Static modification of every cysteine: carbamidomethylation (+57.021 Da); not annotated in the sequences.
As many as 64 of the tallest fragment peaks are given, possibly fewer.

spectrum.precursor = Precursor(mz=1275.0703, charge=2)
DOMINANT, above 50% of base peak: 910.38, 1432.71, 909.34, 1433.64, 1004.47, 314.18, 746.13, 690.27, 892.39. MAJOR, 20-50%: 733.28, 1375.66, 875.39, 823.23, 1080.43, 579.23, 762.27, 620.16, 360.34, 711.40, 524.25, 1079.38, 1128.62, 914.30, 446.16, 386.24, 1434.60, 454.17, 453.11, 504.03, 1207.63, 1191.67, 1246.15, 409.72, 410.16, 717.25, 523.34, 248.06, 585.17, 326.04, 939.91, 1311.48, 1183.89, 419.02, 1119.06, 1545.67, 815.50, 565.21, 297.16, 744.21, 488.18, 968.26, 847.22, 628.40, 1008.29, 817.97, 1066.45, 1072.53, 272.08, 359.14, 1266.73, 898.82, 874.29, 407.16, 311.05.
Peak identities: y14 at 1432.71 | y8 at 909.34 | y14 iso1 at 1433.64 | b10 at 1004.47 | b3 at 314.18 | y13 at 1375.66 | b9 at 875.39 | y5 at 579.23 | y10 at 1079.38 | y11 at 1207.63 | y15 at 1545.67 | b3-NH3 at 297.16 | y3-H2O at 359.14
Assignment: IEAAGGSCEEIGPAQAVSNEDSTKE
Match probability: 0.90
Chemical formula: C102H165N29O45S
Error: +1.0 ppm
Share of listed intensity explained: 29%
Backbone bonds with an ion: 9 of 24
Protein match: Large ribosomal subunit protein uL15 (rplO, Q110C4)
Protein's organism: Trichodesmium erythraeum
Stretches of unproven order: I1-A3, A4-E9, P13-A14, A16-V17, S18-E20, D21-E25

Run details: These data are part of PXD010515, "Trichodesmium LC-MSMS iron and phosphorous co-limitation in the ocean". The material is from Trichodesmium erythraeum IMS101. Experimental condition: strain: IMS101. Cleaved with trypsin. For these measurements the instrument was Orbitrap Fusion. Expect fragment mass errors of up to 0.5 m/z.